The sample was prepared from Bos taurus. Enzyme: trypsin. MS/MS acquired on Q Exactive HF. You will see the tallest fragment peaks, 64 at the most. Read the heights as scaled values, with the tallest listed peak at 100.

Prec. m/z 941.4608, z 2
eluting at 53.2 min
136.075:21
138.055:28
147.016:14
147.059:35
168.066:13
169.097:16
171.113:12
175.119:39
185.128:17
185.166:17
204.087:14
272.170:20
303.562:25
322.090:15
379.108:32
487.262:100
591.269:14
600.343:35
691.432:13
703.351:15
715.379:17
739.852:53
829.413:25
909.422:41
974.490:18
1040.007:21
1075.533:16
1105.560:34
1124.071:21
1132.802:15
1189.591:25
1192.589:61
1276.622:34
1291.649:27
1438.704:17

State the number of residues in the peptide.
Residue count: 16.

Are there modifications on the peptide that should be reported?
Yes. Modification(s): propionamide on C3 and oxidation on M5.

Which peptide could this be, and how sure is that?
LVC[Propionamide]GM[Oxidation]VSYLNDLPSQR
Confidence: high, 99%

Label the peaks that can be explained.
175.119 y1, 487.262 y4, 600.343 y5, 715.379 y6, 829.413 y7, 1105.560 y9, 1192.589 y10, 1291.649 y11, 1438.704 y12, 591.269 b5, 739.852 y13-17^2, 185.166 a2, 379.108 int(C[Propionamide]GM[Oxidation]), 136.075 imm Y

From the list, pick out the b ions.
b5.